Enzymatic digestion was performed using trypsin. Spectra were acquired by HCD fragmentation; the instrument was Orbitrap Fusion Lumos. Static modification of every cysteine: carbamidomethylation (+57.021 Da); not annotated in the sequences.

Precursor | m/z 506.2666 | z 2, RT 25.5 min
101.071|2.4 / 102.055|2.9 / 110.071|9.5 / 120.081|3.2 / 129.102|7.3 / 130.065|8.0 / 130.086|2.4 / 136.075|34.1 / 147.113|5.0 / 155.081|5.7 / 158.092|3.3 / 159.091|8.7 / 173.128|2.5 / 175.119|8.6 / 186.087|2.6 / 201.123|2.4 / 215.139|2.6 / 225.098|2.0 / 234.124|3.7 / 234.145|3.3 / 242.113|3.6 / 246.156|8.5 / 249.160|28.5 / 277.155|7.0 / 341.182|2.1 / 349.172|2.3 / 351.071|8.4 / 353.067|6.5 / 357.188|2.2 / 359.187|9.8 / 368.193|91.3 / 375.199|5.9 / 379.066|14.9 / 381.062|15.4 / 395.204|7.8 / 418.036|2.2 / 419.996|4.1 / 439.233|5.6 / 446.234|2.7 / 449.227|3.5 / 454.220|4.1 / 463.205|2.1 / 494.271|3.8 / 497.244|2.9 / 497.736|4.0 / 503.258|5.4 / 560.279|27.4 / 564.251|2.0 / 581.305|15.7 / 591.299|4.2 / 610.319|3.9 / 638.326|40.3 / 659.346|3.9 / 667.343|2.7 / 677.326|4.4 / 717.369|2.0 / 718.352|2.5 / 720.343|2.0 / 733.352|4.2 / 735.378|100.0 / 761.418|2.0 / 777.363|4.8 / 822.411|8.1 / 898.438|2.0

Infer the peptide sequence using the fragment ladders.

Precursor at m/z 506.2666 and 2+, hence neutral mass 1010.519 Da.

y ladder as read from the C-terminus, with water plus a proton (19.018) as the base:
y1 175.119: +156.101 = R
y3 395.204: +220.085 = a gap consistent with G + Y
y4 494.271: +99.067 = V
y5 581.305: +87.034 = S
y6 638.326: +57.021 = G
y7 735.378: +97.052 = P
y8 898.438: +163.060 = Y
Final y -> MH+: 113.09 = L/I

Sequence with mass gaps: LYPGSV[220.085 Da]R. Mass does not tell L from I, so L stands for either.

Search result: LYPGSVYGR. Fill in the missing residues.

YG weighs 220.085, for the gap of 220.085.
Whole peptide: calculated 1010.519 Da, measured 1010.519.

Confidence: 99%
Peaks accounted for: y_7 (735.378); y_7(2+) (368.193); y_6 (638.326); Imm-Y (136.075); a_2 (249.160); y_5 (581.305); y_7-H2O(2+) (359.187); y_1 (175.119); y_3 (395.204); b_2 (277.155); internal-PG (155.081); y_4 (494.271); internal-PGS (242.113); y_1-NH3 (158.092); y_7-NH3 (718.352); internal-PGSV (341.182); y_8 (898.438); y_7-H2O (717.369)